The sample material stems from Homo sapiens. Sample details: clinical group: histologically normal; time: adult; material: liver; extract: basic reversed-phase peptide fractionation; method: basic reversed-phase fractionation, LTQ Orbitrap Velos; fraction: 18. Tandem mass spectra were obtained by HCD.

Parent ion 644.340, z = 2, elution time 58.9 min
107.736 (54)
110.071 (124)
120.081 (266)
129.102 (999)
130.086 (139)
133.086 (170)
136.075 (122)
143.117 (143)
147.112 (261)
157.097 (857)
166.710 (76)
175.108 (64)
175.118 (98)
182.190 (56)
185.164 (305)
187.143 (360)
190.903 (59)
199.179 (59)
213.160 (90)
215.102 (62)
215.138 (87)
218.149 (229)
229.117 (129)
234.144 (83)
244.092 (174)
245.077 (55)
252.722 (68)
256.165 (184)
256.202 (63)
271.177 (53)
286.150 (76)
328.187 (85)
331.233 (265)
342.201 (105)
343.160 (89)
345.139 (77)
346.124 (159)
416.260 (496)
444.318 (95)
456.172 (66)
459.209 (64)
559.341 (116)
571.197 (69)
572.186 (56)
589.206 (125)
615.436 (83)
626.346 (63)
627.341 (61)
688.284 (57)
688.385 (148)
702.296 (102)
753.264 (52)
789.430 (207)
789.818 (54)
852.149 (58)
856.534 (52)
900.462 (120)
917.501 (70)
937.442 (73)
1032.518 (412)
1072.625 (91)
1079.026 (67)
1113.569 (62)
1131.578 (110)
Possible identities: {"[Carbamyl]-LVDQTEDILAK": "99%"}
Formula: C55H94N14O21
Calculated mass: 1286.6718 Da
Intensity explained: 55%
Backbone bonds with an ion: 9 of 10
Taxon: Homo sapiens
Marked peaks:
- a1, 129.102
- y1-NH3, 130.086
- y1, 147.112
- b1, 157.097
- int. VD, 215.102
- y2, 218.149
- int. DI, 229.117
- int. DQ, 244.092
- int. ED, 245.077
- b2, 256.165
- y3, 331.233
- int. DIL, 342.201
- int. VDQ, 343.160
- int. DQT, 345.139
- int. TED, 346.124
- y4, 444.318
- int. TEDI, 459.209
- y5, 559.341
- y6, 688.385
- y7, 789.430
- y8-NH3, 900.462
- y9, 1032.518
- y10-H2O, 1113.569
- y10, 1131.578